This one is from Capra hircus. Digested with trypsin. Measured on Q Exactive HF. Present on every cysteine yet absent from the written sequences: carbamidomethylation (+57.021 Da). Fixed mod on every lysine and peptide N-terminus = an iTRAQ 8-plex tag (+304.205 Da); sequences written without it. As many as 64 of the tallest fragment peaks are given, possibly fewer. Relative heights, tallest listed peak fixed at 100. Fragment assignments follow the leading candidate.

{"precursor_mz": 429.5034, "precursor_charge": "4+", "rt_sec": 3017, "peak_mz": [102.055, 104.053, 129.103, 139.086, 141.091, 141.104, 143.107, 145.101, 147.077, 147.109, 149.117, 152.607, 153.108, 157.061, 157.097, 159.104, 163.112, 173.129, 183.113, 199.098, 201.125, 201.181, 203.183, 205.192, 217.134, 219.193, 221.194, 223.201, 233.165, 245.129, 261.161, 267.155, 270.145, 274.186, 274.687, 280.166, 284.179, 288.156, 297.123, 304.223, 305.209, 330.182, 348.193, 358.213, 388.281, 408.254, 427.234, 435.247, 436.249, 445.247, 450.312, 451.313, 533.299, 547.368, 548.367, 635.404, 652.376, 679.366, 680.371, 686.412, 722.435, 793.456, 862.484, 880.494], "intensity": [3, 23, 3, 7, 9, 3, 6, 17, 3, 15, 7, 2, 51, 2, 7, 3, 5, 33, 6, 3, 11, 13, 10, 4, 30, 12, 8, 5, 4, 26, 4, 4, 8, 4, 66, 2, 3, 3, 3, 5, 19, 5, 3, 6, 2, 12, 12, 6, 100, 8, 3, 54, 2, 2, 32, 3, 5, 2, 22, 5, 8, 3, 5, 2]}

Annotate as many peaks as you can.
{"y1": 451.313, "y2": 548.367, "y2²⁺": 274.687, "y3": 635.404, "y4": 722.435, "b1": 436.249, "b2": 533.299, "b3": 680.371, "b4": 793.456, "b5": 880.494, "b5-H2O": 862.484, "a1": 408.254, "a3": 652.376, "internal-PF-CO": 217.134, "internal-PF": 245.129, "internal-SIS-H2O": 270.145, "internal-SIS": 288.156, "internal-PFL": 358.213, "immonium M": 104.053, "whole tag": 305.209}

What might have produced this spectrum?
MPFLSISSPK, 0.99

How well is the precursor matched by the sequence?
That is an error of -6.0 ppm, since the calculated m/z is 429.5060.

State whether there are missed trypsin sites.
None.